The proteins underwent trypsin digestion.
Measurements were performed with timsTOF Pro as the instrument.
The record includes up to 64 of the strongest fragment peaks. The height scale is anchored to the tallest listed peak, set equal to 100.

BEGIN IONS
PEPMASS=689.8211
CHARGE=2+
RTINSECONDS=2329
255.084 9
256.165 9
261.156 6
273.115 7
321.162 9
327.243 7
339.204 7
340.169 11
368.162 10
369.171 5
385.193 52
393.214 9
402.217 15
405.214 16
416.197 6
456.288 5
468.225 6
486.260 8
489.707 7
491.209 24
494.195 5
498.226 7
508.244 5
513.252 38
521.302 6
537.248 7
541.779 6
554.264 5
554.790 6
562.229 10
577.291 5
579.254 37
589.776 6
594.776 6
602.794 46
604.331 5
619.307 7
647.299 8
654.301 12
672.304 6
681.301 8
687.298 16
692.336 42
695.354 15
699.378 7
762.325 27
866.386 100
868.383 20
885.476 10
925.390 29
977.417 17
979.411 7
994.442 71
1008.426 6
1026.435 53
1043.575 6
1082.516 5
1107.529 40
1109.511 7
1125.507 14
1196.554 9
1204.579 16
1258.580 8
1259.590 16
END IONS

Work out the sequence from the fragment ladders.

The precursor is at m/z 689.8211, its charge is 2+, and its neutral mass is 1377.628 Da.

Beginning at water plus a proton (19.018), read the y ions from the C-terminus:
y? 405.214: +386.196 = a gap, left open
y? 579.254: +174.040 = C(+71.04)
y? 692.336: +113.082 = L/I
y? 866.386: +174.050 = C(+71.04)
y? 994.442: +128.056 = Q
y? 1107.529: +113.087 = L/I
y? 1204.579: +97.050 = P
Intact peptide (MH+) less the final y ion: 174.06 = C(+71.04)

Stepping through the b ions from the N-terminus, beginning from a proton (1.007):
b? 385.193: +384.186 = a gap, left open
b? 513.252: +128.059 = Q
b? 687.298: +174.046 = C(+71.04)

Partial sequence: C[+71.0371]PLQC[+71.0371]LC[+71.0371](386.196 Da). Read L as L or I.

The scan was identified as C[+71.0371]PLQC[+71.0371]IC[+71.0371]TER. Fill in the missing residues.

TER accounts for the 386.196 gap (calc. 386.191).
Whole peptide: calculated 1377.620 Da, measured 1377.628.

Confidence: 99%
Fragment matches: 405.21 (y_3+), 579.25 (y_4+), 692.34 (y_5+), 866.39 (y_6+), 994.44 (y_7+), 1107.53 (y_8+), 554.26 (y_8++), 1204.58 (y_9+), 602.79 (y_9++), 385.19 (b_3+), 513.25 (b_4+), 687.30 (b_5+), 562.23 (y_4-NH3+), 977.42 (y_7-NH3+), 681.30 (p-NH3++), 339.20 (PLQ internal), 416.20 (LQC[+71.0371] internal)